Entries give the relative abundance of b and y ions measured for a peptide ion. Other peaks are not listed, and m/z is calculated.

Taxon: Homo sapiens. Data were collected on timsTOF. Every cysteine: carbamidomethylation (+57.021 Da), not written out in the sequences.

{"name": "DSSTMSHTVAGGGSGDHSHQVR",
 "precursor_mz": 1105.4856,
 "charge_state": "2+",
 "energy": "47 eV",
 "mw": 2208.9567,
 "mz_values": [274.187,626.337,746.277,763.396,847.325,1017.431,1363.646],
 "intensity_values": [688,617,213,1000,135,262,156],
 "assignment": ["y2","y5","b7","y6","b8","b10","y14"]}

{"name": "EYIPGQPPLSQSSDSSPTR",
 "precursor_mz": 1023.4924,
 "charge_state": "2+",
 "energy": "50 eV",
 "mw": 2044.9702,
 "mz_values": [293.113,406.197,503.250,547.283,662.310,688.330,749.342,785.383,964.433,995.520,1051.465,1261.602,1358.655,1640.787],
 "intensity_values": [1000,323,400,412,53,394,312,618,288,376,418,577,412,59],
 "assignment": ["b2","b3","b4","y5","y6","b6","y7","b7","y9","b9","y10","y12","y13","y16"]}

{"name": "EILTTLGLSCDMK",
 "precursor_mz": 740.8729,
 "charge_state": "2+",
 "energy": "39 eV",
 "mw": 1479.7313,
 "mz_values": [356.218,393.180,457.266,553.211,753.327,810.348,923.432,1024.480,1125.528,1238.612],
 "intensity_values": [259,171,311,271,223,1000,199,335,287,331],
 "assignment": ["b3","y3","b4","y4","y6","y7","y8","y9","y10","y11"]}

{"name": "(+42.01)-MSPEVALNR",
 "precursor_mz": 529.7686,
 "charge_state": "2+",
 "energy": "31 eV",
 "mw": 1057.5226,
 "mz_values": [402.246,473.283,572.352,701.394,770.375,798.447],
 "intensity_values": [581,857,562,781,600,1000],
 "assignment": ["y3","y4","y5","y6","b7","y7"]}

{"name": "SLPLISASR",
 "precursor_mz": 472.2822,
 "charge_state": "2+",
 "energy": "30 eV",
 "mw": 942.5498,
 "mz_values": [298.176,333.188,411.260,420.220,533.304],
 "intensity_values": [442,207,203,1000,975],
 "assignment": ["b3","y3","b4","y4","y5"]}

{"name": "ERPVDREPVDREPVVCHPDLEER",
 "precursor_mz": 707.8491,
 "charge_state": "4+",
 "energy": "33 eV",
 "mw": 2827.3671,
 "mz_values": [304.162,597.299,661.315,675.827,758.368,973.973],
 "intensity_values": [437,1000,230,896,415,207],
 "assignment": ["y2","b5","y5","y11(2+)","y6","y16(2+)"]}

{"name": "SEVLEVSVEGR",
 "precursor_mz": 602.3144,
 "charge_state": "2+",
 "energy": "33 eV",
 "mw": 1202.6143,
 "mz_values": [316.150,429.234,547.283,558.277,646.352,775.394,843.446,888.479,987.547],
 "intensity_values": [921,604,842,188,673,881,366,1000,327],
 "assignment": ["b3","b4","y5","b5","y6","y7","b8","y8","y9"]}

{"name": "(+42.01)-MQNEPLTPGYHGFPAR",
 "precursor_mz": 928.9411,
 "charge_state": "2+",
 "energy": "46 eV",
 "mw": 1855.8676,
 "mz_values": [302.117,416.160,545.202,547.299,684.358,847.421,856.387,1001.495,1102.543,1555.765],
 "intensity_values": [919,865,122,703,622,1000,743,446,662,338],
 "assignment": ["b2","b3","b4","y5","y6","y7","b7","y9","y10","y14"]}